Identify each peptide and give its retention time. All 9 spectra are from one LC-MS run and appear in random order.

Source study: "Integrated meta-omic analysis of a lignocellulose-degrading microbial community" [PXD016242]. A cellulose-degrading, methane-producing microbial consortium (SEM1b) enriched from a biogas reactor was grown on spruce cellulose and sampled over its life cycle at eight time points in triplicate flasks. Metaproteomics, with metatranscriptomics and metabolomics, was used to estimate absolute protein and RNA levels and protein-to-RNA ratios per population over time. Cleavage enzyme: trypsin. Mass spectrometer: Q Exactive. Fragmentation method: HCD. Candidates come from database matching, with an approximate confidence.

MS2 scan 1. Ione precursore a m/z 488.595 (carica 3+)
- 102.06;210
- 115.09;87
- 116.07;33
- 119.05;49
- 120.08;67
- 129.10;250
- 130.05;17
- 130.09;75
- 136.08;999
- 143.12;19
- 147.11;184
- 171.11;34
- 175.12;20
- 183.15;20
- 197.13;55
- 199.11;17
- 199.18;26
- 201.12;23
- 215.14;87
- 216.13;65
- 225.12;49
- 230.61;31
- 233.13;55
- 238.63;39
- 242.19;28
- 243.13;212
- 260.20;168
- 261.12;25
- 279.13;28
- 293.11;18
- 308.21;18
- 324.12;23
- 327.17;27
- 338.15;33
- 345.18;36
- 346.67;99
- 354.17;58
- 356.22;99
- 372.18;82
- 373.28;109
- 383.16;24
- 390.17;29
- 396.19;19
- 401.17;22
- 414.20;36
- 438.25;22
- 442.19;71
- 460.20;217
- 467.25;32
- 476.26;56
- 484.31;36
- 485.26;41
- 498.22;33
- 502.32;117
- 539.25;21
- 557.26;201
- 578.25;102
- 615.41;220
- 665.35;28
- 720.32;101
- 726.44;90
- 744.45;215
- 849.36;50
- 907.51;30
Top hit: SKEDPYELELLK (prob. 0.99)
Labelled peaks: imm E = 102.06, y1-H2O = 129.10, y1-NH3 = 130.09, imm Y = 136.08, y1 = 147.11, b2-NH3 = 199.11, internal EL-CO = 215.14, b2 = 216.13, internal EL-H2O = 225.12, b4^2 = 230.61, internal PY-CO = 233.13, y2-H2O = 242.19, internal EL = 243.13, y2 = 260.20, internal PY = 261.12, b5^2 = 279.13, internal YE = 293.11, y5^2 = 308.21, b3-H2O = 327.17, b3 = 345.18, internal ELE-H2O = 354.17, internal LEL = 356.22, internal ELE = 372.18, y3 = 373.28, internal PYE = 390.17, b4-H2O = 442.19, b4 = 460.20, y4-H2O = 484.31, internal ELEL = 485.26, y4 = 502.32, b5-H2O = 539.25, b5 = 557.26, y5 = 615.41, b6 = 720.32, y6-H2O = 726.44, y6 = 744.45, b7 = 849.36, y7 = 907.51
Eluted at 28.2 min

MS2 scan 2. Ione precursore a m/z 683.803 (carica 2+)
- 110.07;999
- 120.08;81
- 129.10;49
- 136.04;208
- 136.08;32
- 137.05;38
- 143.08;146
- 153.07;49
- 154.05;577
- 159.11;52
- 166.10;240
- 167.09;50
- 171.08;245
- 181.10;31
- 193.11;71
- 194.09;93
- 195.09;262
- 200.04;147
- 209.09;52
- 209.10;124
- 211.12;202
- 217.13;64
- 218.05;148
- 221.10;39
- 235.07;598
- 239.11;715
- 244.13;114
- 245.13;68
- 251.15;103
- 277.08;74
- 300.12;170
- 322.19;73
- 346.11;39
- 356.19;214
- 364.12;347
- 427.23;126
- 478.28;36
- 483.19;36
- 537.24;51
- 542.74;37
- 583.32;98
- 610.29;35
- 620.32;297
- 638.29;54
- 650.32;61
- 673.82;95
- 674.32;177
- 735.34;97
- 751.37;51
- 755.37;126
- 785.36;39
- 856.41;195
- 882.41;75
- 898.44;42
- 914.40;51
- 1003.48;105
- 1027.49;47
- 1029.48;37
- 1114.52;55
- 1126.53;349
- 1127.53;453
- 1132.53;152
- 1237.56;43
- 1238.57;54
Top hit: SM[+15.9949]EFTGDGVAHLS (prob. 0.99)
Labelled peaks: imm H = 110.07, imm F = 120.08, b2-CH4SO = 171.08, b2 = 235.07, b3-CH4SO = 300.12, internal AHL = 322.19, b3-H2O = 346.11, y3 = 356.19, b3 = 364.12, y4 = 427.23, y6 = 583.32, y8 = 755.37, y9 = 856.41, y10 = 1003.48, y11-H2O = 1114.52, y11 = 1132.53
Eluted at 22.6 min

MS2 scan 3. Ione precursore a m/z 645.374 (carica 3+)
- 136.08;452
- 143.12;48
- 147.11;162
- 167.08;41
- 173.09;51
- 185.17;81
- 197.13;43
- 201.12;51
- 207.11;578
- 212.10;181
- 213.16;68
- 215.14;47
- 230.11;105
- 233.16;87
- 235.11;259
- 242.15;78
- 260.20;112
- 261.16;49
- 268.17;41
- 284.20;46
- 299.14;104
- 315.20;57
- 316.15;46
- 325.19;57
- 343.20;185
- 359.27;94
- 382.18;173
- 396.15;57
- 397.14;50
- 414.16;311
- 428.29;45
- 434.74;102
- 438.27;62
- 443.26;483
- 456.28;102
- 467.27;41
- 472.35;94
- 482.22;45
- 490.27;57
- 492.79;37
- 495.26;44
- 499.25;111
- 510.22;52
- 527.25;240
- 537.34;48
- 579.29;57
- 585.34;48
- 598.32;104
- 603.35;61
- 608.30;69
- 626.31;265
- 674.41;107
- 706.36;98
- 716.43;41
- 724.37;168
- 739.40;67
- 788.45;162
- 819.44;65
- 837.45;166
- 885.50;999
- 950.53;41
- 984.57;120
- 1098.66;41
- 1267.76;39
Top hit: AYFITAGLIVPNSDIVIK (prob. 0.99)
Labelled peaks: imm Y = 136.08, y1 = 147.11, internal TA = 173.09, internal IV-CO = 185.17, internal VP = 197.13, a2 = 207.11, internal PN = 212.10, internal IV = 213.16, internal IT = 215.14, internal TAG = 230.11, internal FI-CO = 233.16, b2 = 235.11, internal AGL = 242.15, y2 = 260.20, internal FI = 261.16, internal GLI = 284.20, internal PNS = 299.14, internal SDI = 316.15, internal ITAG = 343.20, y3 = 359.27, b3 = 382.18, internal PNSD = 414.16, y8-NH3^2 = 434.74, y8^2 = 443.26, a4 = 467.27, y4 = 472.35, y9^2 = 492.79, b4 = 495.26, internal PNSDI = 527.25, internal PNSDIV = 626.31, y6 = 674.41, b7-H2O = 706.36, b7 = 724.37, y7 = 788.45, b8-H2O = 819.44, b8 = 837.45, y8 = 885.50, b9 = 950.53, y9 = 984.57, y12 = 1267.76
Eluted at 55.8 min

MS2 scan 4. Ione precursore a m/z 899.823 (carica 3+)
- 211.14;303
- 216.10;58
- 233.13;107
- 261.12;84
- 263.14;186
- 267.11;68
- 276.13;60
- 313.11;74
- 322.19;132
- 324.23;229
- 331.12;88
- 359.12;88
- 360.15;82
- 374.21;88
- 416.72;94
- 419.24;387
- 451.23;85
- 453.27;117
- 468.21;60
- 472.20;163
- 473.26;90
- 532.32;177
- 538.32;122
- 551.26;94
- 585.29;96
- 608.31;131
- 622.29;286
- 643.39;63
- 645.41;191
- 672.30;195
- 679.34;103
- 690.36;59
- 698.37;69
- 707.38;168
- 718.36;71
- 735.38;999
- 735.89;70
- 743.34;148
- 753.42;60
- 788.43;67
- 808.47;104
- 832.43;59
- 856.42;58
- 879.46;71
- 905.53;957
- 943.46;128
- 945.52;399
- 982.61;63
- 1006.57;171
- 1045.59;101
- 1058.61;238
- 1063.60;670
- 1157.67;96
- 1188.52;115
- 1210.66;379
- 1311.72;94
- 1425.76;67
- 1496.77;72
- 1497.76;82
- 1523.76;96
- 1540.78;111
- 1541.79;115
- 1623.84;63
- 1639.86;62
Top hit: IAHENGIPLIVDNTFGTPYLIRPF (prob. 0.99)
Labelled peaks: internal IP = 211.14, internal NT = 216.10, internal PY-CO = 233.13, internal PY = 261.12, y2 = 263.14, internal HE = 267.11, internal DNT-H2O = 313.11, b3 = 322.19, internal IPL = 324.23, internal DNT = 331.12, internal PYL = 374.21, b8^2 = 416.72, y3 = 419.24, b4 = 451.23, y7^2 = 453.27, b9^2 = 473.26, y4 = 532.32, internal PLIVD = 538.32, b6 = 622.29, internal PYLIR = 643.39, y5 = 645.41, a7 = 707.38, b7-NH3 = 718.36, b7 = 735.38, b14-NH3^2 = 735.89, y6 = 808.47, b8 = 832.43, y7 = 905.53, b9 = 945.52, y8 = 1006.57, y9-H2O = 1045.59, b10 = 1058.61, y9 = 1063.60, b11 = 1157.67, y10 = 1210.66, y11 = 1311.72, y12 = 1425.76, y13-NH3 = 1523.76, y13 = 1540.78, y13 isotope = 1541.79, y14 = 1639.86
Eluted at 58.0 min

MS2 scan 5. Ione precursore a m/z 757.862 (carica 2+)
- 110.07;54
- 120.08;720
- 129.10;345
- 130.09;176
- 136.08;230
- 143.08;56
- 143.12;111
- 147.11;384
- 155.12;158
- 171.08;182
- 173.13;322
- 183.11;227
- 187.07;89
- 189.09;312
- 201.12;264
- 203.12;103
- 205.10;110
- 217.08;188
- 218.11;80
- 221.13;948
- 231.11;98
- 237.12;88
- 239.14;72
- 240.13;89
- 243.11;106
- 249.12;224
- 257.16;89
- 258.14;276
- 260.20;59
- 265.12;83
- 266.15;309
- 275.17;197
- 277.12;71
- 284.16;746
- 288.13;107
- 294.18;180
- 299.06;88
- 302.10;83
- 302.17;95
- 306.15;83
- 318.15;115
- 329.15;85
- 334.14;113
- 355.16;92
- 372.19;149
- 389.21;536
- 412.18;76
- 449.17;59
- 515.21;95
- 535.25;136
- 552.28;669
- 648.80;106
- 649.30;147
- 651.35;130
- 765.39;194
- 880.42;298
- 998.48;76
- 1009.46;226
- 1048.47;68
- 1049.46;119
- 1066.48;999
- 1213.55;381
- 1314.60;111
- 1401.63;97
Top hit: LSTFGEDNVYNQK (prob. 0.99)
Labelled peaks: imm F = 120.08, y1-H2O = 129.10, y1-NH3 = 130.09, imm Y = 136.08, y1 = 147.11, internal ST-H2O = 171.08, a2 = 173.13, b2-H2O = 183.11, internal GE = 187.07, internal ST = 189.09, b2 = 201.12, internal FG = 205.10, internal TF-CO = 221.13, internal TF-H2O = 231.11, internal NQ = 243.11, internal TF = 249.12, y2-H2O = 257.16, y2-NH3 = 258.14, y2 = 275.17, b3-H2O = 284.16, internal TFG-H2O = 288.13, internal GED = 302.10, b3 = 302.17, internal TFG = 306.15, internal DNV = 329.15, internal FGE = 334.14, y3-NH3 = 372.19, y3 = 389.21, internal FGED = 449.17, y4-NH3 = 535.25, y4 = 552.28, y11-H2O^2 = 648.80, y11-H2O^2 isotope = 649.30, y5 = 651.35, y6 = 765.39, y7 = 880.42, y8 = 1009.46, y9-H2O = 1048.47, y9-NH3 = 1049.46, y9 = 1066.48, y10 = 1213.55, y11 = 1314.60, y12 = 1401.63
Eluted at 21.0 min

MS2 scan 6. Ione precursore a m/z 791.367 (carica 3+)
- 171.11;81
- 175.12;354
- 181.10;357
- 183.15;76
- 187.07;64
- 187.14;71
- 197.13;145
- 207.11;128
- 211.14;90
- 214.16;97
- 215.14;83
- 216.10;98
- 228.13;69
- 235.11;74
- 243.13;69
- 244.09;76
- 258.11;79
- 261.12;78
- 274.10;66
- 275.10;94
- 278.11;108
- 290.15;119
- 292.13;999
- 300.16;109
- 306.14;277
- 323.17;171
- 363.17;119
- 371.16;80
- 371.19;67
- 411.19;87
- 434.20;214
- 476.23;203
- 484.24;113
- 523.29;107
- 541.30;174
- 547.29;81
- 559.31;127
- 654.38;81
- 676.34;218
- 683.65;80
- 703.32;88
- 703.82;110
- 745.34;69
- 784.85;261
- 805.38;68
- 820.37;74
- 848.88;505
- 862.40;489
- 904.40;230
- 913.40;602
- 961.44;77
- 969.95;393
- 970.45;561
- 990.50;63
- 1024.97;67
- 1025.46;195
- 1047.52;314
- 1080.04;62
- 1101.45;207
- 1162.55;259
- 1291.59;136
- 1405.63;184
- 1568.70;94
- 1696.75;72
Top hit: AAYQIEGAYNEDGKGESIWDR (prob. 0.99)
Labelled peaks: y1 = 175.12, internal EG = 187.07, internal AY-CO = 207.11, internal IE-CO = 215.14, internal NE-CO = 216.10, internal AY = 235.11, internal IE = 243.13, internal NE = 244.09, internal EGA = 258.11, internal GES = 274.10, internal YN = 278.11, y2 = 290.15, internal YQ = 292.13, internal IEG = 300.16, b3 = 306.14, internal AYQ = 363.17, internal QIE = 371.19, b4 = 434.20, y3 = 476.23, b5 = 547.29, y12^2 = 703.32, y12^2 isotope = 703.82, y13^2 = 784.85, y6 = 805.38, y14^2 = 820.37, b16^2 = 848.88, y7 = 862.40, y16-H2O^2 = 904.40, y16^2 = 913.40, y17-NH3^2 = 961.44, y17^2 = 969.95, y17^2 isotope = 970.45, y8 = 990.50, y18-H2O^2 = 1024.97, y18-NH3^2 = 1025.46, y9 = 1047.52, y10 = 1162.55, y11 = 1291.59, y12 = 1405.63, y13 = 1568.70, b16 = 1696.75
Eluted at 28.4 min

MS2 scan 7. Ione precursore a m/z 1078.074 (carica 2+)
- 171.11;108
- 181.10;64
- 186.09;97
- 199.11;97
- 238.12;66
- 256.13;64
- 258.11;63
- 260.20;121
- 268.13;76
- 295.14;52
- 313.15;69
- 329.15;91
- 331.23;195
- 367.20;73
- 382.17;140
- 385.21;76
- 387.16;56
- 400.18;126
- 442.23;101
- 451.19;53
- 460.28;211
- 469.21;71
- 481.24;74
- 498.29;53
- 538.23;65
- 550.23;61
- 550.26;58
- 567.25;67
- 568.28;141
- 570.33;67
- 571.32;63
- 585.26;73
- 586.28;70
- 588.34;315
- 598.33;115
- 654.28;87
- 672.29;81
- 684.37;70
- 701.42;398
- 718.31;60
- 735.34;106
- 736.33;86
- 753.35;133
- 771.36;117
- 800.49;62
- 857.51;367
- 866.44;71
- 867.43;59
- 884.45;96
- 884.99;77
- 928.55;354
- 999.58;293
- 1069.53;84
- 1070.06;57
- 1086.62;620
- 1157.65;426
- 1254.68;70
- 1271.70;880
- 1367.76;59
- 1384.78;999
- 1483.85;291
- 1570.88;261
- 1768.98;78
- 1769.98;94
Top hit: GQSGGPTSVINASAAGVIQEALK (prob. 0.99)
Labelled peaks: internal PT-CO = 171.11, internal PT-H2O = 181.10, b2 = 186.09, internal PT = 199.11, internal GPT-H2O = 238.12, internal GPT = 256.13, internal QE = 258.11, y2 = 260.20, internal GGPT = 313.15, internal QEA = 329.15, y3 = 331.23, internal PTSV = 385.21, b5 = 387.16, internal IQEA = 442.23, y4 = 460.28, internal PTSVI = 498.29, b7-H2O = 567.25, y5-H2O = 570.33, b7 = 585.26, y5 = 588.34, b8-H2O = 654.28, b8 = 672.29, y6 = 701.42, b9-H2O = 753.35, b9 = 771.36, y7 = 800.49, y8 = 857.51, b10-H2O = 866.44, b10-NH3 = 867.43, b10 = 884.45, y18^2 = 884.99, y9 = 928.55, y10 = 999.58, b12 = 1069.53, y11 = 1086.62, y12 = 1157.65, y13-NH3 = 1254.68, y13 = 1271.70, y14-NH3 = 1367.76, y14 = 1384.78, y15 = 1483.85, y16 = 1570.88, y18 = 1768.98, y18 isotope = 1769.98
Eluted at 47.1 min

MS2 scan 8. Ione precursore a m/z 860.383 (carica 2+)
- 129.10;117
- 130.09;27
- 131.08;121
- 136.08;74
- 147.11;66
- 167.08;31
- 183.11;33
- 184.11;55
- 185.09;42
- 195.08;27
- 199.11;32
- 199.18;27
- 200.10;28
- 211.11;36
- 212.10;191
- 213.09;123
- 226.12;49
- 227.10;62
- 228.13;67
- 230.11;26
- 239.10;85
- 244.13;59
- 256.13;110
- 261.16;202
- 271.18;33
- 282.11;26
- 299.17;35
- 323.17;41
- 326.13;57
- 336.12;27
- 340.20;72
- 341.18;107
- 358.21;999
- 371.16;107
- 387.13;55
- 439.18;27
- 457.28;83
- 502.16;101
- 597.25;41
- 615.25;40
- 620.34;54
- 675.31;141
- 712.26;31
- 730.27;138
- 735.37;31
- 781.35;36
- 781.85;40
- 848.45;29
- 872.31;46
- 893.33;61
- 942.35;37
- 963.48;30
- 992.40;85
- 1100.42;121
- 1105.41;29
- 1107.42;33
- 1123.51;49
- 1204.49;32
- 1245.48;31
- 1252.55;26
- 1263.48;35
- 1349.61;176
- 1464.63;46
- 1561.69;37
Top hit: [+57.0215]-TPDPEC[+57.0215]DLDYVPNK (prob. 0.85); alternatively none of these (prob. 0.15)
Labelled peaks: y1-H2O = 129.10, y1-NH3 = 130.09, a1 = 131.08, imm Y = 136.08, y1 = 147.11, internal PN-CO = 184.11, internal PD-CO = 185.09, internal PE-CO = 199.11, internal PN = 212.10, internal PD = 213.09, internal PE = 227.10, a2 = 228.13, y2-NH3 = 244.13, b2 = 256.13, y2 = 261.16, y3-H2O = 340.20, y3-NH3 = 341.18, y3 = 358.21, b3 = 371.16, internal PEC[+57.0215] = 387.13, internal PDPE = 439.18, y4 = 457.28, internal DPEC[+57.0215] = 502.16, b5 = 597.25, internal PEC[+57.0215]DL = 615.25, y5 = 620.34, y11^2 = 675.31, internal PEC[+57.0215]DLD = 730.27, y6 = 735.37, y13^2 = 781.35, y13^2 isotope = 781.85, y7 = 848.45, b7 = 872.31, y8 = 963.48, b9 = 1100.42, y9 = 1123.51, b10-H2O = 1245.48, y10 = 1252.55, b10 = 1263.48, y11 = 1349.61, y12 = 1464.63, y13 = 1561.69
Eluted at 26.6 min

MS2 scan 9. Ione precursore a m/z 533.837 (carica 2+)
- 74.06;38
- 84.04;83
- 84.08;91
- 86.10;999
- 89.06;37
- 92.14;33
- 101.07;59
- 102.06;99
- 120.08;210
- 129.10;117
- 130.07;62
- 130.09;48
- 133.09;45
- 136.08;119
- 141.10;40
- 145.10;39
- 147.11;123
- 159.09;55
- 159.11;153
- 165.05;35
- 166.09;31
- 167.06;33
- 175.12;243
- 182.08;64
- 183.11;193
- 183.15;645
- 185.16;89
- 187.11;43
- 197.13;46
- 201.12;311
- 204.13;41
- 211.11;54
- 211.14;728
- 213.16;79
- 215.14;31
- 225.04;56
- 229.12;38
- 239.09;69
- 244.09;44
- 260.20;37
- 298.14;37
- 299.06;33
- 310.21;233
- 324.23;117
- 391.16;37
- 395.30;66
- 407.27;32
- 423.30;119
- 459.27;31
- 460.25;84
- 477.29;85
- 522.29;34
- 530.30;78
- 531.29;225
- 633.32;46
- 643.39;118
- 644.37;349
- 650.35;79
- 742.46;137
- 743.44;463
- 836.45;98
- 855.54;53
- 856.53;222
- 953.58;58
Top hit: LPIVLAAVN[+0.9840]R (prob. 0.95)
Labelled peaks: imm L/I = 86.10, y1 = 175.12, a2 = 183.15, internal IV-CO = 185.16, b2 = 211.14, internal IV = 213.16, internal PIV = 310.21, b3 = 324.23, a4 = 395.30, b4 = 423.30, y4 = 460.25, y9^2 = 477.29, y5 = 531.29, y6 = 644.37, y7 = 743.44, y8 = 856.53, y9 = 953.58
Eluted at 36.4 min